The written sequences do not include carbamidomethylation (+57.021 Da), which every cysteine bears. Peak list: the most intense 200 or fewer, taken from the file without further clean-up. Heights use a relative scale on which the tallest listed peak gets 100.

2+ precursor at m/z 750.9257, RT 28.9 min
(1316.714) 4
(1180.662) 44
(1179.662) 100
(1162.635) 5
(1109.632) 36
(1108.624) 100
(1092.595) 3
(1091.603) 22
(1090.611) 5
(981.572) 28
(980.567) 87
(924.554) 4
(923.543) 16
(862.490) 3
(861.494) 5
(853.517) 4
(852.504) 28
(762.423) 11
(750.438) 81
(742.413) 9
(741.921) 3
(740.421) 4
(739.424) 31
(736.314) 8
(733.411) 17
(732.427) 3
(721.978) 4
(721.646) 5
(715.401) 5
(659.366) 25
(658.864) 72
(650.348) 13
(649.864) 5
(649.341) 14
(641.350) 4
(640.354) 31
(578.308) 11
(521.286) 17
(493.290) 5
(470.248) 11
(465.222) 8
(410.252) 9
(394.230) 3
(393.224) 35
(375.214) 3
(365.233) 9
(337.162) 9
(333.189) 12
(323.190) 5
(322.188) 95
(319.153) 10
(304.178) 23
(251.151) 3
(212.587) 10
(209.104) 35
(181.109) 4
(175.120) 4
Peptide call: ALHAQGAIVGLHGTR
ID confidence: secure, 99%
Competing matches: none found
PTMs: none | Bonds covered: 12 of 14 | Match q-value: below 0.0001 | From protein: 3-oxoacyl-[acyl-carrier-protein] reductase (fabG, Q57EQ9) | Residues: 25-39 | Taxon: Brucella abortus
Explained peaks: y1 (175.120); internal HA-CO (181.109); internal HA (209.104); internal LH (251.151); b3-H2O (304.178); b3 (322.188); b3 M+1 (323.190); y3 (333.189); internal HAQ (337.162); a4 (365.233); b4-H2O (375.214); b4 (393.224); b4 M+1 (394.230); y4 (470.248); a5 (493.290); b5 (521.286); b6 (578.308); y6 (640.354); b7 (649.341); y13-H2O^2 (649.864); y13^2 (658.864); y13^2 M+1 (659.366); y14^2 (715.401); y7 (739.424); y7 M+1 (740.421); precursor-H2O^2 (741.921); precursor-NH3^2 (742.413); b8 (762.423); y8 (852.504); b9 (861.494); y9 (923.543); y9 M+1 (924.554); y10 (980.567); y10 M+1 (981.572); y11-H2O (1090.611); y11-NH3 (1091.603); y11 (1108.624); y11 M+1 (1109.632); y12-NH3 (1162.635); y12 (1179.662); y12 M+1 (1180.662); y13 (1316.714)

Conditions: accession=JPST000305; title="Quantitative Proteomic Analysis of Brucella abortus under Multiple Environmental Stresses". In terms of species, the sample is from Brucella abortus. Sample details: strain: 104-M; material: cells. The proteins were cleaved with trypsin. Spectra from Q Exactive.